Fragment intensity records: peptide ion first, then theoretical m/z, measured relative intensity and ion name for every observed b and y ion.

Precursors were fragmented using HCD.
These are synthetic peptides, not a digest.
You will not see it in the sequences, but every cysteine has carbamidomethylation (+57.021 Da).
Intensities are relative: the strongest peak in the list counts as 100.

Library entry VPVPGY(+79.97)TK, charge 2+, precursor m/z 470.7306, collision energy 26
197.1284: 40 (b2) | 296.1969: 12 (b3) | 323.1358: 13 (y5(2+)) |
372.6700: 3 (y6(2+)) | 421.1964: 20 (y7(2+)) | 548.2116: 3 (y4) |
645.2643: 100 (y5) | 744.3328: 15 (y6) | 841.3856: 7 (y7)

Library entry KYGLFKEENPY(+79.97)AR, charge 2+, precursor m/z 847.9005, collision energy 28
175.1190: 38 (y1) | 462.2711: 42 (b4) | 586.2385: 91 (y4) |
609.3395: 20 (b5) | 617.2686: 14 (y9(2+)) | 700.2814: 62 (y5) |
702.3214: 85 (y11(2+)) | 737.4344: 40 (b6) | 783.8530: 100 (y12(2+)) |
829.3240: 49 (y6) | 958.3666: 66 (y7) | 995.5197: 24 (b8) |
1086.4615: 66 (y8) | 1109.5626: 56 (b9) | 1233.5300: 100 (y9) |
1403.6355: 38 (y11)

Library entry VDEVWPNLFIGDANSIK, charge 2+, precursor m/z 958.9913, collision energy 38
147.1128: 5 (y1) | 215.1026: 52 (b2) | 260.1969: 4 (y2) |
344.1452: 100 (b3) | 347.2289: 7 (y3) | 443.2137: 10 (b4) |
461.2718: 8 (y4) | 532.3090: 21 (y5) | 629.2930: 8 (b5) |
647.3359: 6 (y6) | 704.3574: 33 (y7) | 817.4414: 19 (y8) |
964.5098: 16 (y9) | 1077.5939: 6 (y10) | 1191.6368: 5 (y11) |
1288.6896: 24 (y12) | 1474.7689: 2 (y13)

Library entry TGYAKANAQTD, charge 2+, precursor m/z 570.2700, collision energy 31
134.0448: 14 (y1) | 159.0764: 27 (b2) | 235.0925: 100 (y2) |
322.1397: 28 (b3) | 353.6796: 1 (b7(2+)) | 363.1510: 4 (y3) |
374.1852: 4 (y7(2+)) | 389.1981: 10 (b8(2+)) | 393.1768: 13 (b4) |
453.2274: 15 (b9(2+)) | 491.2354: 3 (y9(2+)) | 503.7513: 15 (b10(2+)) |
521.2719: 5 (b5) | 592.3090: 9 (b6) | 706.3519: 15 (b7) |
747.3632: 22 (y7) | 777.3890: 29 (b8) | 818.4003: 19 (y8) |
905.4476: 42 (b9) | 981.4636: 8 (y9) | 1038.4851: 3 (y10)